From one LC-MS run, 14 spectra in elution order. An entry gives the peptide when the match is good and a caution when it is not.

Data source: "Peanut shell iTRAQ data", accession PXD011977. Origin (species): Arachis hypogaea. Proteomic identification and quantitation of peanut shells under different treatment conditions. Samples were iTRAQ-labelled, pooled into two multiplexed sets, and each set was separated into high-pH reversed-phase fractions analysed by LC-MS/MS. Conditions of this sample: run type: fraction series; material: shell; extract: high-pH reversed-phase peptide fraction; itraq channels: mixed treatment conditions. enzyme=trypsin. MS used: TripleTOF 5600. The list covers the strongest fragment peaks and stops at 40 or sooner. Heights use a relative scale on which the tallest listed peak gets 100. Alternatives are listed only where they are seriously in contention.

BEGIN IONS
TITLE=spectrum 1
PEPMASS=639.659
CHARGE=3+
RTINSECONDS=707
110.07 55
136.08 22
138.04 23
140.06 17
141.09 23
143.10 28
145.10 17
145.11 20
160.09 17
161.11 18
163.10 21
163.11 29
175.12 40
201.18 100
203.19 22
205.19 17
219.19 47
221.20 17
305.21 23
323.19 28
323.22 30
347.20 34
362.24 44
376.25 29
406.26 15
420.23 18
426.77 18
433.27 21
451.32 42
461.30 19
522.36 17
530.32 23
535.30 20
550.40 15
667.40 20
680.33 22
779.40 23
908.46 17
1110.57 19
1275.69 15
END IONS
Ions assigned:
110.07: imm(H)
175.12: y1
347.20: y3
779.40: y7
305.21: intact tag
680.33: y6
433.27: b1
908.46: y8
Leading candidate: [iTRAQ8plex]-QVPDHQEVFADATR [0.90]
Order not fixed by the main ion series: V2-Q6, F9-D11, A12-T13

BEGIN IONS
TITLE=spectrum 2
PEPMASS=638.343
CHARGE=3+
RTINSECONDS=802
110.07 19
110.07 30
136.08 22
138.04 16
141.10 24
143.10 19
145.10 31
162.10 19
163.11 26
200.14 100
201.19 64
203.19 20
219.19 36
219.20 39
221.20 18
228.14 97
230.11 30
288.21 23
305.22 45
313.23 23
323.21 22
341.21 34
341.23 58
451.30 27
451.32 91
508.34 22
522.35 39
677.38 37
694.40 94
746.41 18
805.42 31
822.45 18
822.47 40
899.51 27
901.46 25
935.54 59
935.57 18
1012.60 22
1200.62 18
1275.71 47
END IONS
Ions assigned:
451.32: y1
677.38: b4
899.51: y5
901.46: b6
136.08: imm(Y)
1012.60: y6
1200.62: b9
746.41: b5-H2O
Leading candidate: [iTRAQ8plex]-IGSDSHLGEVYK[iTRAQ8plex] [0.90]
Order not fixed by the main ion series: I1-D4, S5-H6, G8-E9, V10-Y11

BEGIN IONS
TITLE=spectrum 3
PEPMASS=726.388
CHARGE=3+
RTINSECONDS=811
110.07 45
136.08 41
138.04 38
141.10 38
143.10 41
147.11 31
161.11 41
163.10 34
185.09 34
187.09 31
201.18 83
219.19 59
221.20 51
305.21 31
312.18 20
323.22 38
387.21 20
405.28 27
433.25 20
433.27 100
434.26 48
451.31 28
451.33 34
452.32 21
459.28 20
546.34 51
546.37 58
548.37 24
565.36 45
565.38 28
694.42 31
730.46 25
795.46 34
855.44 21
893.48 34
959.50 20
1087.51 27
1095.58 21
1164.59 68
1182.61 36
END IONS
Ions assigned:
433.27: b1
1164.59: b8-H2O
546.37: b2
565.36: y2
136.08: imm(Y)
1182.61: b8
795.46: y4
694.42: y3
405.28: a1
730.46: b4
1095.58: b7
Leading candidate: [iTRAQ8plex]-QLPSYSDSVTTENK[iTRAQ8plex] [0.90]
Order not fixed by the main ion series: P3-S4, Y5-D7, V9-T10, N13-K14

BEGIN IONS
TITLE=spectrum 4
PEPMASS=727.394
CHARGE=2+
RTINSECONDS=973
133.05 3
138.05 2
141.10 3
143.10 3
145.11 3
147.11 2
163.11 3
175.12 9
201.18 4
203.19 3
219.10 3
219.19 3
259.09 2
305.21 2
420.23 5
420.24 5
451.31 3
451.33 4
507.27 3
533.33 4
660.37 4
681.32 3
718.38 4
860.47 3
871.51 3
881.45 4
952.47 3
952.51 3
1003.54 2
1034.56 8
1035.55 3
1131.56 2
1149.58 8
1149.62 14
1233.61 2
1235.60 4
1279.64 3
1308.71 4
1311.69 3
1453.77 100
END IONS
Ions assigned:
1453.77: precursor
175.12: y1
1034.56: y10
420.24: b1
881.45: b6
660.37: y6
718.38: precursor-H2O 2+
860.47: y8
507.27: b2
952.47: b7
1279.64: b10
305.21: intact tag
Leading candidate: [iTRAQ8plex]-DSSSISAIVDR [0.99]
Protein: Protein NRT1/ PTR FAMILY 4.6 (Ahy_B03g062621, A0A444ZV86)
Order not fixed by the main ion series: S4-I5, I8-D10

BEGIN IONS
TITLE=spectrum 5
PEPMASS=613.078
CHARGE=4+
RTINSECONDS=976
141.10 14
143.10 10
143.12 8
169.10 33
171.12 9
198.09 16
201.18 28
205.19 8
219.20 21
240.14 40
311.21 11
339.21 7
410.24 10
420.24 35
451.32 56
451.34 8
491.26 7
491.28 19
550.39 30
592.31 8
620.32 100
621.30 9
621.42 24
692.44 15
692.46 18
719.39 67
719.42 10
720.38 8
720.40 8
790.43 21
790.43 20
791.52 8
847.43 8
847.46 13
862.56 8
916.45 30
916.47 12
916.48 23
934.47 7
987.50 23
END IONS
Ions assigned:
620.32: b3
719.39: b4
451.32: y1
420.24: b1
169.10: int(AP)
550.39: y2
621.42: y3
987.50: b8-H2O
790.43: b5
491.28: b2
692.46: y4
141.10: int(AP-CO)
847.46: b6
916.47: b7-H2O
410.24: int(PAAVA)
791.52: y5
862.56: y6
934.47: b7
Leading candidate: [iTRAQ8plex]-DAEVAGSAAAGSGAPAAVAAVK[iTRAQ8plex] [0.99]
Protein: UspA domain-containing protein (Ahy_B08g092864, A0A444Y4T5)
Order not fixed by the main ion series: A8-A16

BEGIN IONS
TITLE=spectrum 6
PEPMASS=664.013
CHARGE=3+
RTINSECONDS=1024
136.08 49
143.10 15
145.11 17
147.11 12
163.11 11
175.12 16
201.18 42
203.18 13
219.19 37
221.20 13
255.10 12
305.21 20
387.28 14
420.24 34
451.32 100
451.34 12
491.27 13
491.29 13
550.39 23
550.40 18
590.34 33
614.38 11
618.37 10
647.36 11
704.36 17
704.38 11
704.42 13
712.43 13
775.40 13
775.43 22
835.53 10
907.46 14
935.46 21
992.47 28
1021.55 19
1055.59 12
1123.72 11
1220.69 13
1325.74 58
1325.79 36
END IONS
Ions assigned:
451.32: y1
136.08: imm(Y)
420.24: b1
590.34: b3
992.47: b8
550.39: y2
775.43: b6
935.46: b7
305.21: intact tag
907.46: a7
491.29: b2
1055.59: y7
647.36: b4
704.38: b5
835.53: y5
Leading candidate: [iTRAQ8plex]-DAVGGAC[Carbamidomethyl]GYGDLVK[iTRAQ8plex] [0.99]
Order not fixed by the main ion series: G10-L12

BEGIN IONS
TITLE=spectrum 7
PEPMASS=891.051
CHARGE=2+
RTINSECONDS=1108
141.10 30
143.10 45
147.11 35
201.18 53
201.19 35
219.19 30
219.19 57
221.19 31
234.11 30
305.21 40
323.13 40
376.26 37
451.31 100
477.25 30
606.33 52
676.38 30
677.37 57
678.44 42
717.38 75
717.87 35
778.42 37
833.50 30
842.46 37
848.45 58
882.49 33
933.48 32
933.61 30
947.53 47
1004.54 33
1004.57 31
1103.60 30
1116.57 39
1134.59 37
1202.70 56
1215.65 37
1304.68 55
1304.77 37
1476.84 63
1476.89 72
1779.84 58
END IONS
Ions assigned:
451.31: y1
848.45: b5
1202.70: b9
606.33: b3
947.53: b6
678.44: y3
1304.77: y9
1004.54: b7
933.61: y6
1103.60: b8
Leading candidate: [iTRAQ8plex]-ATEIEVGVVQK[iTRAQ8plex] [0.99]
Protein: Proteasome subunit alpha type (Ahy_A01g004655, A0A445ANY1)
Order not fixed by the main ion series: A1-T2, I4-E5

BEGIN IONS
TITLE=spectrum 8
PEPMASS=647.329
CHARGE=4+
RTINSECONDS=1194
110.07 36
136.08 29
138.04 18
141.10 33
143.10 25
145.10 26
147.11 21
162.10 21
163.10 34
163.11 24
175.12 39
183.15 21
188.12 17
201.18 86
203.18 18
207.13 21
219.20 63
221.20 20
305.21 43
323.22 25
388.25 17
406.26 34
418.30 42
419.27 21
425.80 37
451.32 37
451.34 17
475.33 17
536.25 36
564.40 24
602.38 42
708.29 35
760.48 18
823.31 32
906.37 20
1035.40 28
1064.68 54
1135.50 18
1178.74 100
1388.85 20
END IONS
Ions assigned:
1178.74: b5
1064.68: b4
418.30: b1
175.12: y1
425.80: b2 2+
536.25: y4
708.29: y6
823.31: y7
1035.40: y9-CH4SO
1388.85: b7
Leading candidate: [iTRAQ8plex]-IK[iTRAQ8plex]VDNPIVEM[Oxidation]DGDEMTR [0.99]
Protein: Isocitrate dehydrogenase [NADP] (Ahy_A07g032256, A0A444YCA5)
Order not fixed by the main ion series: V3-D4, P6-I7, V8-M10, G12-D13, E14-T16

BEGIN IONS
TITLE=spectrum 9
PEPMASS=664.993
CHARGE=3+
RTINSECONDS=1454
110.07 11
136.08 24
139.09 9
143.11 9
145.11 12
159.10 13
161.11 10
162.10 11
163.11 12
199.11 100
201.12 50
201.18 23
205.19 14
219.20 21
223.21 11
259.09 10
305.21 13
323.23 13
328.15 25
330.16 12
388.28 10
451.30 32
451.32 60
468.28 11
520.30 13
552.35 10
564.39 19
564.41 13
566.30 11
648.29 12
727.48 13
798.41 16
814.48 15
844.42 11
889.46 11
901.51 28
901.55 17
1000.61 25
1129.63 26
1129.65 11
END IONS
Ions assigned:
798.41: y8
Leading candidate: [iTRAQ8plex]-M[Oxidation]DFIPGVDGPSEGVPR [0.60]

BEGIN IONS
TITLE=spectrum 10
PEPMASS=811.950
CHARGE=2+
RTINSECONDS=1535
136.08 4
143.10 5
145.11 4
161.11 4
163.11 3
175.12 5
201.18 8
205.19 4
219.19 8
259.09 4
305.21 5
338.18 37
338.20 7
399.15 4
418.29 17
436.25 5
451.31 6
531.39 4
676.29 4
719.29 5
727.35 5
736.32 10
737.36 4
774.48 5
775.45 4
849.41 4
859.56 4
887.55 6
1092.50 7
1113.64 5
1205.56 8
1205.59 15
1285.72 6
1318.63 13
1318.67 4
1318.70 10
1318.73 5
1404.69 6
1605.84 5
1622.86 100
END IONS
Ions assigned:
1622.86: precursor
338.18: y2
418.29: b1
1205.59: y10
736.32: y6
1092.50: y9
1285.72: b9
887.55: b5
774.48: b4
175.12: y1
719.29: y6-NH3
1113.64: b7
136.08: imm(Y)
531.39: b2
849.41: y7
399.15: int(PEGD)
859.56: a5
Leading candidate: [iTRAQ8plex]-LIENLPEGDYR [0.99]
Order not fixed by the main ion series: E3-N4, P6-E7, G8-D9

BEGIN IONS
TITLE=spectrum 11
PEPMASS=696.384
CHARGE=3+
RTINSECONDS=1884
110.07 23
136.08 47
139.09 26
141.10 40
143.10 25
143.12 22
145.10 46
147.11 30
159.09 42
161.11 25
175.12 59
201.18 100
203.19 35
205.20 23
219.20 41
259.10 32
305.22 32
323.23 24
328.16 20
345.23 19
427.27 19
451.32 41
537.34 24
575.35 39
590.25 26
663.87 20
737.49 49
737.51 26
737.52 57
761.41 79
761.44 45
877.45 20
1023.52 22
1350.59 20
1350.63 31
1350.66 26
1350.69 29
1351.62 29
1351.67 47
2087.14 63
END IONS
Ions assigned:
761.41: y6
175.12: y1
159.09: imm(W)
1350.66: y11
590.25: int(PETFD)
737.51: b1
1023.52: y8
663.87: b6 2+
345.23: y3
427.27: y4-NH3
Leading candidate: [iTRAQ8plex]-K[iTRAQ8plex]PETFDWMVGIR [0.90]
Protein: IAA-amino acid hydrolase ILR1-like (DS421_19g640710, A0A6B9V3R0)
Order not fixed by the main ion series: P2-T4, F5-D6, W7-V9, G10-I11

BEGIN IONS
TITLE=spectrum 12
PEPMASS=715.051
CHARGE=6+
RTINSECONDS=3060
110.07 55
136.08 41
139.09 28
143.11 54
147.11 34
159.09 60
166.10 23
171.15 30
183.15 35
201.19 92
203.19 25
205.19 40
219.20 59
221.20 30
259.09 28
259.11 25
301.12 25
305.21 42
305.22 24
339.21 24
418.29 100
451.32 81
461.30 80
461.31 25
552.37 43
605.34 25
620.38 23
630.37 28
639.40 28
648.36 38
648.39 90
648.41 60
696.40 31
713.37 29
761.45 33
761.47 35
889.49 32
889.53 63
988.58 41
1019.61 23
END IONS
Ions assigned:
418.29: b1
648.39: b3
451.32: y1
889.53: b6
159.09: imm(W)
552.37: y2
305.21: intact tag
988.58: b7
761.47: b4
630.37: b3-H2O
639.40: y3
301.12: int(QGD)
620.38: a3
Leading candidate: [iTRAQ8plex]-ITEIAGVVVSFDPK[iTRAQ8plex]PIQGDWNGAGAHTNYSTK[iTRAQ8plex] [0.90]
Order not fixed by the main ion series: T2-E3, A5-G6, V8-Y29

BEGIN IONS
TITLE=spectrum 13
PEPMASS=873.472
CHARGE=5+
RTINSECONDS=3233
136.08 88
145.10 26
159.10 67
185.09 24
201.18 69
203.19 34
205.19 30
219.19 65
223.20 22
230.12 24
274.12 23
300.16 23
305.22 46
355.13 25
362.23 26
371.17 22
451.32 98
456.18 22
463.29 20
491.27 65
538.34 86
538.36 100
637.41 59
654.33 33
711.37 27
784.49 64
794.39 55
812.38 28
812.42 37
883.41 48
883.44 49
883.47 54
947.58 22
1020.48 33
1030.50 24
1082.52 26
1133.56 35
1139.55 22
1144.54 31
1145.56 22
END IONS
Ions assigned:
538.36: y2
451.32: y1
136.08: imm(Y)
491.27: b2
784.49: y4
637.41: y3
794.39: b5-H2O
883.44: b6
812.42: b5
1144.54: b8
711.37: b4
1082.52: b14 2+
362.23: b1
1030.50: b7
274.12: int(SW)
371.17: int(PSW)
463.29: a2
Leading candidate: [iTRAQ8plex]-GEYGTAFNPDMK[iTRAQ8plex]EDLPSWLTQQDLAYFVSK[iTRAQ8plex] [0.90]
Protein: soluble epoxide hydrolase (Ahy_A06g027358, A0A445CNE0)
Order not fixed by the main ion series: Y3-G4, P9-D14, L15-Y26

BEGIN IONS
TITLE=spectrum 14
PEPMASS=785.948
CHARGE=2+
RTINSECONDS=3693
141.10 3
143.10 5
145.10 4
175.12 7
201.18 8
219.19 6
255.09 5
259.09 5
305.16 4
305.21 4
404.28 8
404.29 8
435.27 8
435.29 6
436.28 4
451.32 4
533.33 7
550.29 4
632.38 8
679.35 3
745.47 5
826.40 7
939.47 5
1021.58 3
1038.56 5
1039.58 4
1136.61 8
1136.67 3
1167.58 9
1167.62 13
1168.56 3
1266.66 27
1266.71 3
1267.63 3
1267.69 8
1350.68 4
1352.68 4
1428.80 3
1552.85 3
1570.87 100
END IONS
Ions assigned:
1570.87: precursor
1167.62: y9
435.27: y3
404.28: b1
1136.61: b7
632.38: b3
175.12: y1
826.40: y6
533.33: b2
1038.56: y8
745.47: b4
305.16: y2-NH3
305.21: intact tag
679.35: y5
1021.58: b6
Leading candidate: [iTRAQ8plex]-VEVLFEDIFR [0.99]
Order not fixed by the main ion series: I8-F9